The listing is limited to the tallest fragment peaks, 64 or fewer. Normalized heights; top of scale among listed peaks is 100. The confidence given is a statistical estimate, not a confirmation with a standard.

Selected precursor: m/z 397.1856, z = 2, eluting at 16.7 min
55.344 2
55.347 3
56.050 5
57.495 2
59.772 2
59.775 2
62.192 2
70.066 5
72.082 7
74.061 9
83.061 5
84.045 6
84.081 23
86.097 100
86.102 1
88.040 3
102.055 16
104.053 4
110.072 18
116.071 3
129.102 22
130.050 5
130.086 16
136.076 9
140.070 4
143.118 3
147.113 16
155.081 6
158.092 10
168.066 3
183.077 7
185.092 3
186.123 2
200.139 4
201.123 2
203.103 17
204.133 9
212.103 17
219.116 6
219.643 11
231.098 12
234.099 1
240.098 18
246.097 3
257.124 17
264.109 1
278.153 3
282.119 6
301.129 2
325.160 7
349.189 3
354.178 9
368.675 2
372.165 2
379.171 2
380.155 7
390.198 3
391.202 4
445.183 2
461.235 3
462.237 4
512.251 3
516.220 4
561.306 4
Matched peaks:
ion	m/z
imm K-NH3	84.081
imm M	104.053
imm H	110.072
y1-H2O	129.102
y1-NH3	130.086
imm Y	136.076
y1	147.113
b3-H2O	264.109
y2	278.153
b3	282.119
y5²⁺	325.160
y3	349.189
y6²⁺	368.675
b4	445.183
y4	512.251
b5	516.220
Call: GSHYAMK, probability 0.99
PTMs: none
Molecular formula: C34H52N10O10S
Theoretical neutral mass: 792.3589 Da
Precursor mass error: -2.8 ppm
Backbone bonds with an ion: 6 of 6
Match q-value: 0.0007
Protein: Electron transfer flavoprotein-ubiquinone oxidoreductase (Etf-QO, Q7JWF1)
Position in protein: 389-395
Taxon: Drosophila melanogaster
Precursor neutral mass: 792.357 Da

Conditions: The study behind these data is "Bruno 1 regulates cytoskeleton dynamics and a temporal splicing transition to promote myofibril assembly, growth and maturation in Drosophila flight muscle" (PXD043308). Taxonomy: Drosophila melanogaster. Conditions of this sample: material: flight muscle. Digestion of the proteins employed trypsin. Run on Q Exactive HF, fragmented with HCD.